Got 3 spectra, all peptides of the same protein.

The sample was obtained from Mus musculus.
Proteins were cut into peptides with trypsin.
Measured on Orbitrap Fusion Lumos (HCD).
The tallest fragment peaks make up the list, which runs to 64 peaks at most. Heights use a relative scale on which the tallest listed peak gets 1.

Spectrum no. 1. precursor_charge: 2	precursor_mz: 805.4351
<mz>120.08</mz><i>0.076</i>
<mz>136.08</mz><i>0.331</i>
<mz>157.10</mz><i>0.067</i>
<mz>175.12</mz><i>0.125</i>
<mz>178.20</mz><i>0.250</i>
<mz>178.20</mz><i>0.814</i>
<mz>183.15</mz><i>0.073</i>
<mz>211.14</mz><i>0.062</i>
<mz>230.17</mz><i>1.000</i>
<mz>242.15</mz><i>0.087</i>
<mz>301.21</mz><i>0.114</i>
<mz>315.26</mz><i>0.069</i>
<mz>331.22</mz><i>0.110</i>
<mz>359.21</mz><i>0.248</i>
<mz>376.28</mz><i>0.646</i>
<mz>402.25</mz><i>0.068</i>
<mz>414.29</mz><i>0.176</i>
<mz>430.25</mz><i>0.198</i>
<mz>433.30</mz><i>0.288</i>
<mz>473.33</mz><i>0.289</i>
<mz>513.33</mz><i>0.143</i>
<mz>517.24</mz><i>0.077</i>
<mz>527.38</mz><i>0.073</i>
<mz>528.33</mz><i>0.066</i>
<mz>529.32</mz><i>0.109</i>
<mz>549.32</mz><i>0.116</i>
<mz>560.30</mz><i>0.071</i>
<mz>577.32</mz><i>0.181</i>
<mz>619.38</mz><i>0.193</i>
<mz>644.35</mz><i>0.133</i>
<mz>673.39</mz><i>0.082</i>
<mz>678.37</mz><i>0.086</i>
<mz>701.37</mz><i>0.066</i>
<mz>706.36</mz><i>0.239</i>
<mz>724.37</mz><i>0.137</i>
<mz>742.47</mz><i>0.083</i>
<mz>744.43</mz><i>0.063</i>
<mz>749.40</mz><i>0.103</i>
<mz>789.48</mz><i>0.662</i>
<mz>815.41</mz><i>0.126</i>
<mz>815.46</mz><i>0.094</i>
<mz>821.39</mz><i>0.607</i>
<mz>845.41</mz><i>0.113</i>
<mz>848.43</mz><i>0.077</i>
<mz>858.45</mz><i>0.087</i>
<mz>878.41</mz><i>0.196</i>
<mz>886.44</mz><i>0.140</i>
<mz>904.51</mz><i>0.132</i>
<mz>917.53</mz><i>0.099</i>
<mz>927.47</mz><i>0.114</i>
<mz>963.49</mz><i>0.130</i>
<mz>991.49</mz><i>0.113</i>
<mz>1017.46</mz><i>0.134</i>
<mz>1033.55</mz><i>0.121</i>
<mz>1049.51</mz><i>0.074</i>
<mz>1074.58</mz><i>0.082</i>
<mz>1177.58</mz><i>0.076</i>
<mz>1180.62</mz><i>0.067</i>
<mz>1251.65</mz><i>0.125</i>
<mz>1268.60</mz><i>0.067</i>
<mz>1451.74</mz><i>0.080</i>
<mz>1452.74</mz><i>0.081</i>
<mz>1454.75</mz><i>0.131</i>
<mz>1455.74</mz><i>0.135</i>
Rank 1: (tmt)-EAFEN(deam)GLWGK(tmt) - 99%
Peak annotations: 120.08 [imm(F)], 230.17 [cleaved tag], 331.22 [a1], 359.21 [b1], 376.28 [y1], 402.25 [a2], 430.25 [b2], 433.30 [y2], 549.32 [a3], 577.32 [b3], 619.38 [y3], 678.37 [a4], 706.36 [b4], 789.48 [y5], 821.39 [b5], 878.41 [b6], 904.51 [y6], 991.49 [b7], 1033.55 [y7], 1177.58 [b8], 1180.62 [y8], 1251.65 [y9]

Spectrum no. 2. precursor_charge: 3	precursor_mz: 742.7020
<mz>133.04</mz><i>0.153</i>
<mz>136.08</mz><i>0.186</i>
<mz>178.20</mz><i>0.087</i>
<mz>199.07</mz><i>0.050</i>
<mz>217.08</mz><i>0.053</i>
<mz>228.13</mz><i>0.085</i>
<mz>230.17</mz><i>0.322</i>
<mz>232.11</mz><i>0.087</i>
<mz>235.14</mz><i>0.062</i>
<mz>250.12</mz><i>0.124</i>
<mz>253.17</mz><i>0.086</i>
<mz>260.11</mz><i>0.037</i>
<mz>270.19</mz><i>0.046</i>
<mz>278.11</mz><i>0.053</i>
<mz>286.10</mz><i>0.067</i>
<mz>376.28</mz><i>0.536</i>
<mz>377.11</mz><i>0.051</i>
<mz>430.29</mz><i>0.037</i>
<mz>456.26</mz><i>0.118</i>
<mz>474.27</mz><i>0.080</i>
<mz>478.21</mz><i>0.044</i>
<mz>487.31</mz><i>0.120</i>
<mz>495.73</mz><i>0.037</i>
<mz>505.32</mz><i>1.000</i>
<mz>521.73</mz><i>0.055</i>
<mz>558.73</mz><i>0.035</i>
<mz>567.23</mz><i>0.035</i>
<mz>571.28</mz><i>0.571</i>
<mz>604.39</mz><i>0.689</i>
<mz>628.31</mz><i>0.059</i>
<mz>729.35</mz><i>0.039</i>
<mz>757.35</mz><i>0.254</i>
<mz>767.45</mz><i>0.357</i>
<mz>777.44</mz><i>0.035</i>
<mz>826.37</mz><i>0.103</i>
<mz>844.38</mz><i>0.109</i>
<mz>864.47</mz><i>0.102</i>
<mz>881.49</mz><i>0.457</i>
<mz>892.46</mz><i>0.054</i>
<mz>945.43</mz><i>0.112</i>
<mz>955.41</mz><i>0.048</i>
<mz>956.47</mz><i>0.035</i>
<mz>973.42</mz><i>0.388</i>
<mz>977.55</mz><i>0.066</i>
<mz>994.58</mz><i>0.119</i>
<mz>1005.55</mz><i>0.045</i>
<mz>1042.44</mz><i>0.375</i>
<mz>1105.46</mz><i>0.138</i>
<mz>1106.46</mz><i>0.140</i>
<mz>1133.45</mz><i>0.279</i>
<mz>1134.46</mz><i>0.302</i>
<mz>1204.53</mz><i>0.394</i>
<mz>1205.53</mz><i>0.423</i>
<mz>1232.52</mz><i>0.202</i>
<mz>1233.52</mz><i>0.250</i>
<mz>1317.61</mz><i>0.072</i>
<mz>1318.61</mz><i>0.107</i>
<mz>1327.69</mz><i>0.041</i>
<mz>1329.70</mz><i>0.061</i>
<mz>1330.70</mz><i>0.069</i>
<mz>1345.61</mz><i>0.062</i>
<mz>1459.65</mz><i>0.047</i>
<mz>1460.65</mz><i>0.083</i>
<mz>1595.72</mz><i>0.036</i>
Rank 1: LRGEDGESEC(cam)VINYVEK(tmt) - 99%
Peak annotations: 133.04 [imm(C(cam))], 136.08 [imm(Y)], 199.07 [internal ES-H2O], 217.08 [internal ES], 228.13 [internal IN], 230.17 [cleaved tag], 232.11 [internal C(cam)V-CO], 250.12 [internal NY-CO], 253.17 [y2++], 260.11 [internal C(cam)V], 270.19 [b2], 278.11 [internal NY], 376.28 [y1], 377.11 [internal SEC(cam)], 456.26 [b4], 478.21 [b9-H2O++], 487.31 [y2-H2O], 505.32 [y2], 567.23 [b10++], 571.28 [b5], 604.39 [y3], 628.31 [b6], 729.35 [a7], 757.35 [b7], 767.45 [y4], 826.37 [b8-H2O], 844.38 [b8], 864.47 [y5-NH3], 881.49 [y5], 945.43 [a9], 955.41 [b9-H2O], 973.42 [b9], 977.55 [y6-NH3], 994.58 [y6], 1105.46 [a10], 1106.46 [a10 isotope], 1133.45 [b10], 1134.46 [b10 isotope], 1204.53 [a11], 1205.53 [a11 isotope], 1232.52 [b11], 1233.52 [b11 isotope], 1317.61 [a12], 1318.61 [a12 isotope], 1345.61 [b12], 1459.65 [b13], 1460.65 [b13 isotope]

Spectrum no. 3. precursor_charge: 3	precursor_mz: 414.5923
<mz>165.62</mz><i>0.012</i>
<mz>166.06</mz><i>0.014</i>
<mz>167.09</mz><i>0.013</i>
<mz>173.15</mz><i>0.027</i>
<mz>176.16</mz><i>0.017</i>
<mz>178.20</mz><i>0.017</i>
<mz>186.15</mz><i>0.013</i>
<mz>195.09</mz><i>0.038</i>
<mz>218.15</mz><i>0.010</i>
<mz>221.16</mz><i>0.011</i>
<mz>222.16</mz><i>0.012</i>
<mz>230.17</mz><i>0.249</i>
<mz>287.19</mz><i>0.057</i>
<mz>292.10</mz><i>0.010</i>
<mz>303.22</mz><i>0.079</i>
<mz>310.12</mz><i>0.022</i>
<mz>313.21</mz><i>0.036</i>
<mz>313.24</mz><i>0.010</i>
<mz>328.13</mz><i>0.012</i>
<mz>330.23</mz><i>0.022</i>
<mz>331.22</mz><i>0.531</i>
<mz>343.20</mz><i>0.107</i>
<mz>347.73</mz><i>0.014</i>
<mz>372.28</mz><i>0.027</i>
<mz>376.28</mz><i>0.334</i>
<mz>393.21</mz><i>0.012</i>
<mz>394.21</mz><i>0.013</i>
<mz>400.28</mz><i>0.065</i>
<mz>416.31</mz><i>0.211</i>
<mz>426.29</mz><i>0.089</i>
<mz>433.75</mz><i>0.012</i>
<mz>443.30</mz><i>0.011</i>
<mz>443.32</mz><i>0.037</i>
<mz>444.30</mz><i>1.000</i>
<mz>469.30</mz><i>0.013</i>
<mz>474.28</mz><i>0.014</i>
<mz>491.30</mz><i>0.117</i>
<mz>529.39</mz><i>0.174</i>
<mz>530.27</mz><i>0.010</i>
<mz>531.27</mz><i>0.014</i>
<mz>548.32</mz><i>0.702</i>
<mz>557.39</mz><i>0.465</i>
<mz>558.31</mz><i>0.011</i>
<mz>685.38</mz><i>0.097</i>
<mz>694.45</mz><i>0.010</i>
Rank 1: (tmt)-TLIHGDK(tmt) - 99%
Peak annotations: 167.09 [internal HG-CO], 195.09 [internal HG], 230.17 [cleaved tag], 303.22 [a1], 310.12 [internal HGD], 331.22 [b1], 343.20 [y4++], 347.73 [b4++], 376.28 [y1], 416.31 [a2], 426.29 [b2-H2O], 433.75 [b6++], 444.30 [b2], 474.28 [y2-NH3], 491.30 [y2], 529.39 [a3], 548.32 [y3], 557.39 [b3], 685.38 [y4], 694.45 [b4]

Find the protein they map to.
Cytosolic 10-formyltetrahydrofolate dehydrogenase (Aldh1l1, Q8R0Y6).

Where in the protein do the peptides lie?
TLIHGDK (122-128), LRGEDGESECVINYVEK (395-411), EAFENGLWGK (470-479).

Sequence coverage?
4% (34 of 902 residues).